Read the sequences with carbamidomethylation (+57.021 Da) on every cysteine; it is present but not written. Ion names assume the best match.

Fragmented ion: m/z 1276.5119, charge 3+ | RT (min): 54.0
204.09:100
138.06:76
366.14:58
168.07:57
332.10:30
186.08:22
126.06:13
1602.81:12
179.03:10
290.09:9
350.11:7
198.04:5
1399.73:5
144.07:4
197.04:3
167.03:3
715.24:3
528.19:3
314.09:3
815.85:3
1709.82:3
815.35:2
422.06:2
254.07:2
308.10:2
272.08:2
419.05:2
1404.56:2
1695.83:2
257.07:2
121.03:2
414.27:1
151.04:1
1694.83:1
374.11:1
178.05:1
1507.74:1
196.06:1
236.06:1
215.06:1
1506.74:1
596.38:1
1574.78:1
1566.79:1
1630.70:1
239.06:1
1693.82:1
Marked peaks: no assignments
Top hit: unknown
Neutral mass: 3826.514 Da

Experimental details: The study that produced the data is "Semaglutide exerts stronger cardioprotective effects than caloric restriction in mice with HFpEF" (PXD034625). Sample origin: Mus musculus. Conditions of this sample: material: blood plasma. The digesting enzyme was trypsin. Fragmentation was carried out by HCD.